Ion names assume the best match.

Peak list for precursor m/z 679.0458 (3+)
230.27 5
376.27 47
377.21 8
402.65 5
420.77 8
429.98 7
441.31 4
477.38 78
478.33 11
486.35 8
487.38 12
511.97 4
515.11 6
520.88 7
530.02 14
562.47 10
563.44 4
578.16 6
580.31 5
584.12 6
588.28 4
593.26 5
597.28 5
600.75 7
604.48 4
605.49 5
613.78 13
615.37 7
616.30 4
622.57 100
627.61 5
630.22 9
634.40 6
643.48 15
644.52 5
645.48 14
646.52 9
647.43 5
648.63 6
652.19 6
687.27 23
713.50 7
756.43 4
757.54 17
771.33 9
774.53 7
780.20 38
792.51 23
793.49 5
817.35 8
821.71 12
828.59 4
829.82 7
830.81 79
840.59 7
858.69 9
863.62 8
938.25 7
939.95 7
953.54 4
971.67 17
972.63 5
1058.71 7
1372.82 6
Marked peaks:
376.27	y1
477.38	y2
792.51	y4
863.62	y5
615.37	b4
757.54	b6
858.69	b7
429.98	b7²⁺
971.67	b8
486.35	b8²⁺
1058.71	b9
530.02	b9²⁺
622.57	b11²⁺
1372.82	b12
687.27	b12²⁺
780.20	b13²⁺
830.81	b14²⁺
645.48	y3-H2O
774.53	y4-H2O
840.59	b7-H2O
520.88	b9-H2O²⁺
821.71	b14-H2O²⁺
377.21	y1 isotope
478.33	y2 isotope
793.49	y4 isotope
972.63	b8 isotope
Match: [+229.1629]-QGLSAATLSNAEWTK[+229.1629], probability 99%
Calculated monoisotopic mass: 2034.1151 Da; Precursor mass error: +0.2 ppm; Share of listed intensity explained: 70%; Cleavages seen: 10 of 14; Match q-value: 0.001

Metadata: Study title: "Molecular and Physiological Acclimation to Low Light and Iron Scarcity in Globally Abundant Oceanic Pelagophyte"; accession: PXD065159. Organism(s): Pelagomonas calceolata. Conditions of this sample: strain: CCMP1756; material: cells; medium: Aquil synthetic seawater; mixed conditions: iron replete, deplete and resupply at high and low light, day and night, plus pooled reference; fraction: 4. Protein cleavage by trypsin. Precursors were fragmented using CID; instrument: LTQ Orbitrap Velos. Expect fragment mass errors of up to 0.5 m/z.